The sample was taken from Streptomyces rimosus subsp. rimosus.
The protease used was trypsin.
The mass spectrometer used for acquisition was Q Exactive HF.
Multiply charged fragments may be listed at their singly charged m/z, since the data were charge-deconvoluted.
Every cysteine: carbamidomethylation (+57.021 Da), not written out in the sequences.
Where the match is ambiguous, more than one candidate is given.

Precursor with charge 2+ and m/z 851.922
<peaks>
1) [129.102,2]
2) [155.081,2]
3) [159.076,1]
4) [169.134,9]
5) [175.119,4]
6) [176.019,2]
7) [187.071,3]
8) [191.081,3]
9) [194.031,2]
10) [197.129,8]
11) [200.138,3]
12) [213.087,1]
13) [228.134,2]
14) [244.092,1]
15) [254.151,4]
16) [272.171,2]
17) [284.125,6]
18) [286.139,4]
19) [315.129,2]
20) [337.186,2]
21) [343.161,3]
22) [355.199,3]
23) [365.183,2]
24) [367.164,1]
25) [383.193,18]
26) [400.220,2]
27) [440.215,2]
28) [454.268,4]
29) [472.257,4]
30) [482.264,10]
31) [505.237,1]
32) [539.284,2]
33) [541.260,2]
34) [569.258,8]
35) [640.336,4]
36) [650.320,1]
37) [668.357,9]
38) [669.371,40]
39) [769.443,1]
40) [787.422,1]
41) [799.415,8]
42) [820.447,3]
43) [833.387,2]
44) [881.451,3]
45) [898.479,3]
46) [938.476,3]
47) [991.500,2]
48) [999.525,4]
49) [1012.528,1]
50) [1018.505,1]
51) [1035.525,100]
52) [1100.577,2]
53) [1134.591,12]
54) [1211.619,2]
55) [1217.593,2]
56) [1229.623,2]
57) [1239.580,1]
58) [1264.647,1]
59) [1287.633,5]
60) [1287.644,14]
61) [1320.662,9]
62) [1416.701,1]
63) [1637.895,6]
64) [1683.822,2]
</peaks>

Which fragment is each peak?
175.12 = y1, 272.17 = y2, 669.37 = y7, 881.45 = y9, 938.48 = y10, 1035.53 = y11, 1134.59 = y12, 1320.66 = y14, 187.07 = b2, 284.13 = b3, 383.19 = b4, 440.22 = b5, 569.26 = b6, 1018.51 = y11-NH3, 365.18 = b4-H2O, 650.32 = b7-H2O, 159.08 = a2, 355.20 = a4, 541.26 = a6, 155.08 = internal-PG, 169.13 = internal-PV-CO, 197.13 = internal-PV, 213.09 = internal-PD, 254.15 = internal-PVG, 286.14 = internal-VGE, 367.16 = internal-PGPD, 482.26 = internal-PVGEV

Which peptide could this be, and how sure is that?
GEPVGEVPGPDPAAGTPR [near certain, 99%]

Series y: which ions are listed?
y1, y2, y7, y9, y10, y11, y12 and y14.

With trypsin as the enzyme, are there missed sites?
It has none.

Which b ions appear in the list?
b2, b3, b4, b5 and b6.

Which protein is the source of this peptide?
3-oxoacyl-[acyl-carrier-protein] synthase 2 (fabF3, A0ABY3Z150), residues 56 to 73.